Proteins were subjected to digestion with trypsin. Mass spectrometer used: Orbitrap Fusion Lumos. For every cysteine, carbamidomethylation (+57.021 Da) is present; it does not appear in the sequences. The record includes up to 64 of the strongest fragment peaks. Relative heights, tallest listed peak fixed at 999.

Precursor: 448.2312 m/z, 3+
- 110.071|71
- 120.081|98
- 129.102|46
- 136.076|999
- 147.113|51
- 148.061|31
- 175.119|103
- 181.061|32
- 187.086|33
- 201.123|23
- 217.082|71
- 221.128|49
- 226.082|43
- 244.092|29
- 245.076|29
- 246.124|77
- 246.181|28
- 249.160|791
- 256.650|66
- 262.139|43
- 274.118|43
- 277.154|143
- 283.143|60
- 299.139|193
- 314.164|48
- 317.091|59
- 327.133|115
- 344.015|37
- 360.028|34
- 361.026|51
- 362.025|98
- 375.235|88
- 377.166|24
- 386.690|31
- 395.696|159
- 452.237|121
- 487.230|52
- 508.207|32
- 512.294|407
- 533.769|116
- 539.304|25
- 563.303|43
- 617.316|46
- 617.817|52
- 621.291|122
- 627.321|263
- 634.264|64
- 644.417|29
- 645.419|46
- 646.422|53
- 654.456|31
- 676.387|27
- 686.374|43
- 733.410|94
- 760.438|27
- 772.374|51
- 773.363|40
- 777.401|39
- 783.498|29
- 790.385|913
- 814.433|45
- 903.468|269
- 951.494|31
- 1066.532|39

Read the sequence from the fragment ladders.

Neutral mass 1341.672 Da (precursor m/z 448.2312, 3+).

The y-ion series, read from the C-terminus, with a start of 19.018 (water plus a proton):
y1 175.119: +156.101 = R
y3 375.235: +200.116 = maybe L/I + S, or T + V; order not shown
y4 512.294: +137.059 = H
y5 627.321: +115.027 = D
y6 790.385: +163.064 = Y
y7 903.468: +113.083 = L/I
y8 1066.532: +163.064 = Y
Final y -> MH+: 276.15 = maybe L/I + Y; order not shown

Combined: <gap 276.15>YLYDH<gap 200.116>R. These steps give only the mass of each gap. Any L could be I.

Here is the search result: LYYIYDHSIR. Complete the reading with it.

- LY: calculated 276.147, observed 276.15
- SI: calculated 200.116, observed 200.116
The peptide's calculated mass is 1341.672 Da.

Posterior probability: 0.99
Assigned peaks: 175.119: y1, 375.235: y3, 512.294: y4, 256.650: y4(2+), 627.321: y5, 314.164: y5(2+), 790.385: y6, 395.696: y6(2+), 903.468: y7, 452.237: y7(2+), 1066.532: y8, 533.769: y8(2+), 277.154: b2, 772.374: y6-H2O, 773.363: y6-NH3, 386.690: y6-H2O(2+), 249.160: a2, 201.123: SI internal, 299.139: YY-CO internal, 327.133: YY internal, 110.071: imm. H, 136.076: imm. Y